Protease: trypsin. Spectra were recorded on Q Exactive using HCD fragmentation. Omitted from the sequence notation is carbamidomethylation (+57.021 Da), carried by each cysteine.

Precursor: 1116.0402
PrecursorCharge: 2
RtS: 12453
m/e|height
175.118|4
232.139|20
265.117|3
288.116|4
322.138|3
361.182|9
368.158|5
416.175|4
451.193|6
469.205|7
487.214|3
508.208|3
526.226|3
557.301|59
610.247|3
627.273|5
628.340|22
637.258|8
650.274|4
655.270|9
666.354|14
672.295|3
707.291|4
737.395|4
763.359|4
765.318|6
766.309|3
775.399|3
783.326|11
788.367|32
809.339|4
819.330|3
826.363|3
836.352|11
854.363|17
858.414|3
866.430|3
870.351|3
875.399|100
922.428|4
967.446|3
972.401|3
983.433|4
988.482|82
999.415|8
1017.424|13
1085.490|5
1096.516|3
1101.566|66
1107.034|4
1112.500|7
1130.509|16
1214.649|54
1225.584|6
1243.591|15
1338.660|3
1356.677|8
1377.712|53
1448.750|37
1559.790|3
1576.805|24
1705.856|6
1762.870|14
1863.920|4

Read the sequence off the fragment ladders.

In neutral form, the 2+ precursor at m/z 1116.0402 has a mass of 2230.066 Da.

y fragments, read from the C-terminus, starting with one water and one proton (19.018):
y1 175.118: +156.100 = R
y2 232.139: +57.021 = G
y3 361.182: +129.043 = E
y5 557.301: +196.119 = a gap, perhaps P + V
y6 628.340: +71.039 = A
y7 788.367: +160.027 = C(+57.02)
y8 875.399: +87.032 = S
y9 988.482: +113.083 = L/I
y10 1101.566: +113.084 = L/I
y11 1214.649: +113.083 = L/I
y12 1377.712: +163.063 = Y
y13 1448.750: +71.038 = A
y14 1576.805: +128.055 = Q
y15 1705.856: +129.051 = E
y16 1762.870: +57.014 = G
y17 1863.920: +101.050 = T
Delta (MH+ - last y): 367.15 = unidentified residues

b ladder from the N-terminus, baseline proton = 1.007:
b? 368.158: +367.151 = unidentified residues
b? 469.205: +101.047 = T
b? 526.226: +57.021 = G
b? 655.270: +129.044 = E
b? 783.326: +128.056 = Q
b? 854.363: +71.037 = A
b? 1017.424: +163.061 = Y
b? 1130.509: +113.085 = L/I
b? 1243.591: +113.082 = L/I
b? 1356.677: +113.086 = L/I

These steps get as far as [367.151 Da]TGEQAYLLLSCA[196.119 Da]EGR, leaving the gaps open. Mass does not tell L from I, so L stands for either.

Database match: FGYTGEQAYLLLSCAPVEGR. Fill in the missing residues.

Gap 367.151 -> FGY (367.153)
Gap 196.119 -> PV (196.121)
Peptide mass: 2230.073 Da (calculated).

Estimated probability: 0.99
Assigned peaks:
ion	m/z
y1+	175.118
y2+	232.139
y3+	361.182
y5+	557.301
y6+	628.340
y7+	788.367
y8+	875.399
y9+	988.482
y10+	1101.566
y11+	1214.649
y12+	1377.712
y13+	1448.750
y14+	1576.805
y15+	1705.856
y16+	1762.870
y17+	1863.920
b3+	368.158
b4+	469.205
b5+	526.226
b6+	655.270
b7+	783.326
b8+	854.363
b9+	1017.424
b10+	1130.509
b11+	1243.591
b12+	1356.677
y14-NH3+	1559.790
b4-H2O+	451.193
b6-H2O+	637.258
b7-H2O+	765.318
b8-H2O+	836.352
b9-H2O+	999.415
b10-H2O+	1112.500
b11-H2O+	1225.584
b12-H2O+	1338.660
a6+	627.273
a8+	826.363
parent-H2O++	1107.034
int(YT)	265.117
int(TGE)	288.116
int(GYT)	322.138
int(TGEQ)	416.175